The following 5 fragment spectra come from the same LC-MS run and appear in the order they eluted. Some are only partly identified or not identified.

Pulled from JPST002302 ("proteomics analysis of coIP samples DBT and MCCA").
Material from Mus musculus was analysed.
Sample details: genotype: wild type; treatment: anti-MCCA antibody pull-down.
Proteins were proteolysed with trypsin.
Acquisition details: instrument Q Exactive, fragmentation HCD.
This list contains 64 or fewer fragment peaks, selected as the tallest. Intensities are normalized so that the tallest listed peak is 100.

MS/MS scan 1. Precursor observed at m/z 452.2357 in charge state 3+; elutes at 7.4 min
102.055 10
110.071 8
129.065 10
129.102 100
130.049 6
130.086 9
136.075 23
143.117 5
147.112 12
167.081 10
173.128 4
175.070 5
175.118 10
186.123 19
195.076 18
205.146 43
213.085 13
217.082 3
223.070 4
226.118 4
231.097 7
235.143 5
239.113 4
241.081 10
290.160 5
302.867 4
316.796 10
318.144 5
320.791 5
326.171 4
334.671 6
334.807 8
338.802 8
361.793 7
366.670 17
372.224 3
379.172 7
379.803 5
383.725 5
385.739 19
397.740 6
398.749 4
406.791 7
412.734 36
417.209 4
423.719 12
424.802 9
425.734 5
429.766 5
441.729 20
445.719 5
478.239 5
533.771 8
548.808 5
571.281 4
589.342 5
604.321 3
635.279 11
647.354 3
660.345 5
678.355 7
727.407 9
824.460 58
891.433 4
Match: EESGKP[+15.9949]GAHVTVK
Confidence: very weak
Close rivals: EESGKPGAH[+15.9949]VTVK [very weak]
These differ only in where the modification sits.
Ions assigned (first sequence): a1 at 102.055; imm(H) at 110.071; y1-H2O at 129.102; y1-NH3 at 130.086; y1 at 147.112; a2 at 231.097; b2-H2O at 241.081; int P[+15.9949]GAH at 379.172; y8++ at 412.734; int P[+15.9949]GAHV at 478.239; y11++ at 548.808; y12-H2O++ at 604.321; y8 at 824.460

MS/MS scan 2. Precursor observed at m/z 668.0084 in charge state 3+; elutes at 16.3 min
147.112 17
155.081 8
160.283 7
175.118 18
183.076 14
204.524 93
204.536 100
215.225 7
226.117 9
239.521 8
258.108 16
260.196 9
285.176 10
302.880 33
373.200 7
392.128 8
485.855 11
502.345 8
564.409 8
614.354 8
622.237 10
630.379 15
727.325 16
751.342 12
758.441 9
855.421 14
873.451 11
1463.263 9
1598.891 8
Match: [+26.0157]-AQKDEEKM[+15.9949]EIQEIQLK
Confidence: strong
Close rivals: n/a
Ions assigned: y1 at 147.112; b2 at 226.117; y2 at 260.196; y5 at 630.379; b6 at 727.325; b12++ at 751.342; y6 at 758.441; b7 at 855.421

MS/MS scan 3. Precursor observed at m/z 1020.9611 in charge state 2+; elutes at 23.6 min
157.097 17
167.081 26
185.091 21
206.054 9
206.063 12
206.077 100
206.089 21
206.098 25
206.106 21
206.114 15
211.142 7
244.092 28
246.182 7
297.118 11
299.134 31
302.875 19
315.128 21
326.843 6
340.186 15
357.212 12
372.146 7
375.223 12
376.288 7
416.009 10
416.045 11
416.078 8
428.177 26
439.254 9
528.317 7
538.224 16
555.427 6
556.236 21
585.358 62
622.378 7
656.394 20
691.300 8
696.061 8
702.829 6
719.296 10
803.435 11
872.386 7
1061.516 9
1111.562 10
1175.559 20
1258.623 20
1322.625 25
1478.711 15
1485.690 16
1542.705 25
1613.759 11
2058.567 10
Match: [+42.0106]-AANEAGYFNEEM[+15.9949]APIEVK
Confidence: moderate
Close rivals: n/a
Ions assigned: a2 at 157.097; b2-H2O at 167.081; b2 at 185.091; int PI at 211.142; int NE at 244.092; y2 at 246.182; int ANE-H2O at 297.118; b3 at 299.134; int ANE at 315.128; int PIE at 340.186; y3-H2O at 357.212; y3 at 375.223; b4 at 428.177; int PIEV at 439.254; b6-H2O at 538.224; b6 at 556.236; y5 at 585.358; y6 at 656.394; a7 at 691.300; b7 at 719.296; y7 at 803.435; y9 at 1061.516; y10-CH4SO at 1111.562; y10 at 1175.559; y11-CH4SO at 1258.623; y11 at 1322.625; y13-CH4SO at 1478.711; y12 at 1485.690; y13 at 1542.705; y14 at 1613.759

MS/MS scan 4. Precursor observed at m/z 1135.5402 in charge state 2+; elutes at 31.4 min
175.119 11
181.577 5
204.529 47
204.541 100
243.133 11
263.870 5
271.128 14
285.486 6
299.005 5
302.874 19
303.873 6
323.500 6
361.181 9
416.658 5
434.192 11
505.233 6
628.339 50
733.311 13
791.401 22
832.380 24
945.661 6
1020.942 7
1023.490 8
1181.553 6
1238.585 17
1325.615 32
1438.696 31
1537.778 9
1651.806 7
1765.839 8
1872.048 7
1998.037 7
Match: [+42.0106]-DLYANNVLSGGTTMYPGIADR
Confidence: strong
Close rivals: n/a
Ions assigned: y1 at 175.119; a2 at 243.133; b2 at 271.128; y3 at 361.181; b3 at 434.192; b4 at 505.233; y6 at 628.339; b6 at 733.311; y7 at 791.401; b7 at 832.380; y9 at 1023.490; y11 at 1181.553; y12 at 1238.585; y13 at 1325.615; y14 at 1438.696; y15 at 1537.778; y16 at 1651.806; y17 at 1765.839

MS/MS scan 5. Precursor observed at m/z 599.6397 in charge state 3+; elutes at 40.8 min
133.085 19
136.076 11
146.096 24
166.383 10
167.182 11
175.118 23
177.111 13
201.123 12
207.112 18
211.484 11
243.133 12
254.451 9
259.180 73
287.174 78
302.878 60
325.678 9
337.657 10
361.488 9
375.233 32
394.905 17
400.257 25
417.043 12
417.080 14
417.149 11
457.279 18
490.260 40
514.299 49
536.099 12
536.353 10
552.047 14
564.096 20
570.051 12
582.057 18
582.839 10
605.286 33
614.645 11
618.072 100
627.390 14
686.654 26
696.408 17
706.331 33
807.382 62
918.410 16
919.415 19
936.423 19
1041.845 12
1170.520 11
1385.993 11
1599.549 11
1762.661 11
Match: [+26.0157]-LFIGGLSFETTDDSLR
Confidence: strong
Close rivals: n/a
Ions assigned: y1 at 175.118; int LS at 201.123; a2 at 259.180; b2 at 287.174; y3 at 375.233; b3 at 400.257; b4 at 457.279; y4 at 490.260; b5 at 514.299; y5 at 605.286; b6 at 627.390; b7-H2O at 696.408; y6 at 706.331; y7 at 807.382; y8-H2O at 918.410; y8-H2O iso1 at 919.415; y8 at 936.423; y10 at 1170.520